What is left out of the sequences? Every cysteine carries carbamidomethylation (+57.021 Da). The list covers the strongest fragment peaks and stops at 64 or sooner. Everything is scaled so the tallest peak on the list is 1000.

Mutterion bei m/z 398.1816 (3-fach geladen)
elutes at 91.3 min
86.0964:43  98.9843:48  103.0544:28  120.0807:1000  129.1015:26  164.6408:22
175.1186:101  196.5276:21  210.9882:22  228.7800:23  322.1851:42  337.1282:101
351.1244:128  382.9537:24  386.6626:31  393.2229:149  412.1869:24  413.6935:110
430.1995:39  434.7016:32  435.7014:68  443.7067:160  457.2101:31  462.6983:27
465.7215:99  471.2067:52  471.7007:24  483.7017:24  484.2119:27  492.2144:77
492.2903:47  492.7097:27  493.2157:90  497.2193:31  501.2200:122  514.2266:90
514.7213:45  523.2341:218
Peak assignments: 120.0807 is imm. F, 175.1186 is y1, 322.1851 is y2, 393.2229 is y3, 430.1995 is y7++, 457.2101 is y8-NH3++, 465.7215 is y8++, 492.2903 is y4, 514.2266 is y9-H2O++, 514.7213 is y9-NH3++, 523.2341 is y9++
Assignment: FDATVEVAFR + a calcium ion in place of two protons (+37.947 Da) (site open) (prob. 90%)
From protein: Large ribosomal subunit protein uL1 (rplA, A0ABM5M3P5); Position in protein: 38-47; Protein's organism: Bacillus atrophaeus

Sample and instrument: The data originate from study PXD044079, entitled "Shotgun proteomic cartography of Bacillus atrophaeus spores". The sample was sourced from Bacillus atrophaeus ATCC 9372. Conditions of this sample: strain: ATCC 9372; material: spores; extract: SDS-PAGE single band, trypsin digest. Protein cleavage by trypsin. Instrument of acquisition: Q Exactive HF.